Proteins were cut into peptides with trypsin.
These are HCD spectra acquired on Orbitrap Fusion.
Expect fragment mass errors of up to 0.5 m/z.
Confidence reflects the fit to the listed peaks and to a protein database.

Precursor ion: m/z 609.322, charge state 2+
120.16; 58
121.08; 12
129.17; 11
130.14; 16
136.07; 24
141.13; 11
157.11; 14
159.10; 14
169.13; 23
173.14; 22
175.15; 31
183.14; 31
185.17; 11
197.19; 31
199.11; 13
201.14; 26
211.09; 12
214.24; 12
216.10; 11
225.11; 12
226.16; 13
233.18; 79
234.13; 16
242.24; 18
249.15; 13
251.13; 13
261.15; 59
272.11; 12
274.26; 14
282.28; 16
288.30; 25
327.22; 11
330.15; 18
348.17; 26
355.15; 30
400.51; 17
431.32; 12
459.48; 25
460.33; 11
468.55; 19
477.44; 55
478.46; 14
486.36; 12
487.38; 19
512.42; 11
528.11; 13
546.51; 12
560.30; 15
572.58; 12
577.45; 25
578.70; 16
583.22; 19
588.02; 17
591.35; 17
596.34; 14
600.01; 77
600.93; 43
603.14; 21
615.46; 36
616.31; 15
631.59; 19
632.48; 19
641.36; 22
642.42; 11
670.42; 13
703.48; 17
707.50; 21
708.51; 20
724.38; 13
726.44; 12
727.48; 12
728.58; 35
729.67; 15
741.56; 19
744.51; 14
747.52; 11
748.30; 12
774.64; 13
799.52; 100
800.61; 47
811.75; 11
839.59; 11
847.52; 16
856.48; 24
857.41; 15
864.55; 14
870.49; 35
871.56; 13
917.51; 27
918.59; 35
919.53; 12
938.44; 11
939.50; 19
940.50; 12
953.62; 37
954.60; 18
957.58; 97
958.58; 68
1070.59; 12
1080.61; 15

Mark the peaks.
175.15 [y1+ +R]; 288.30 [y2+ +I]; 799.52 [y6+]; 870.49 [y7+ +A]; 957.58 [y8+ +S]; 1070.59 [y9+ +L]; 261.15 [b2+ +M[+15.9949]L]; 348.17 [b3+ +S]; 615.46 [b6+ +APV]; 157.11 [y1-H2O+]; 939.50 [y8-H2O+]; 330.15 [b3-H2O+]; 120.16 [a1+]; 233.18 [a2+]; 600.01 [prec-H2O++]; 159.10 [W immonium]; 616.31 [b6+ iso1]; 800.61 [y6+ iso1]; 871.56 [y7+ iso1]; 958.58 [y8+ iso1]

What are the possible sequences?
M[+15.9949]LSAPVWEIR, probability 99%

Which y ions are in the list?
y1, y2, y6, y7, y8 and y9.

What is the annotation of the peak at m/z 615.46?
m/z 615.46: b6+, the first 6 residues (MLSAPV), charge 1+.

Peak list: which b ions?
b2, b3 and b6.